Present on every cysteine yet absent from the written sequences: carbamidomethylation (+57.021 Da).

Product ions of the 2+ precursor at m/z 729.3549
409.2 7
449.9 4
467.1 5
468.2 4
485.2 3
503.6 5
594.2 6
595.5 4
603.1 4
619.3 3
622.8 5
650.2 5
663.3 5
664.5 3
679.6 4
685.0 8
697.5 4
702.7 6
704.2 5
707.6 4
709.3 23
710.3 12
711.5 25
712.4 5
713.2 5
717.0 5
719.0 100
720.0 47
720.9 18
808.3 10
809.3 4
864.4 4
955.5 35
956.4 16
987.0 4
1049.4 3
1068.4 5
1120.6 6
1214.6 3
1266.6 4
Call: GASSSIFVDNAAYR
Match confidence: 99%
PTMs: none
Calculated mass: 1456.6947 Da
Precursor mass error: +0.4 ppm
Share of listed intensity explained: 34%
Bonds covered: 7 of 13
From protein: Nucleoside phosphorylase domain-containing protein (KP509_07G002800, A0A8T2UDM6)
Species: Ceratopteris richardii
Marked peaks: 409.2 [y3], 594.2 [y5], 709.3 [y6], 808.3 [y7], 955.5 [y8], 1068.4 [y9], 650.2 [b7], 864.4 [b9], 1049.4 [b11], 1120.6 [b12], 485.2 [b6-H2O], 1266.6 [b13-NH3], 710.3 [y6 M+1], 809.3 [y7 M+1], 956.4 [y8 M+1]

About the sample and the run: The sample was prepared from Ceratopteris richardii. Conditions of this sample: run type: fraction series; material: frond extract; extract: native extract, size exclusion chromatography. Protein digestion was performed with trypsin. The instrument used was Orbitrap Fusion. Fragment masses are of low resolution, good to about 0.5 m/z.